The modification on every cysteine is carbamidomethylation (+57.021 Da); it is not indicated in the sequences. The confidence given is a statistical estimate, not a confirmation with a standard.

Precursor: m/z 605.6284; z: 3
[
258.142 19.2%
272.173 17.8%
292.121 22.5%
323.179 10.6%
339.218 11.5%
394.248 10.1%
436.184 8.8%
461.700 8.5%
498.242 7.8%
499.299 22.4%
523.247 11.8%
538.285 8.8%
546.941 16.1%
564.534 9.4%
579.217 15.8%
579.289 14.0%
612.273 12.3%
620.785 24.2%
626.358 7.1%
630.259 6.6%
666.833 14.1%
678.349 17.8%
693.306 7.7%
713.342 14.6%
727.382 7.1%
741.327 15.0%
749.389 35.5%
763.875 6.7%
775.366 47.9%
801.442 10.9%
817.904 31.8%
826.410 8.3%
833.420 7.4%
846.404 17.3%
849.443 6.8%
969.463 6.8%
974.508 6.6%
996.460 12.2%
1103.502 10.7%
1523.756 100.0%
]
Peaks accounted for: y13 at 1523.756, y6 at 775.366, y14-NH3²⁺ at 817.904, y10²⁺ at 620.785, y2-H2O at 258.142, y7 at 846.404, y10-NH3²⁺ at 612.273, y9 at 1103.502, y3 at 436.184, y14²⁺ at 826.410
Best hit: YQVAIHQEAPEICEK (confidence 99%)
PTMs: only the fixed ones | Chemical formula: C79H123N21O26S | Precursor mass error: -1.9 ppm | Matched intensity: 43%

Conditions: Derived from Mus musculus. Sample details: material: sperm from caudal epididymis; time: 8 weeks old; multiplexed genotypes: Tmem232 knockout and wild type. Proteolysis: trypsin. The experiment used timsTOF Pro as its mass spectrometer. Fragment peaks have been charge-reduced to 1+ wherever their charge could be determined.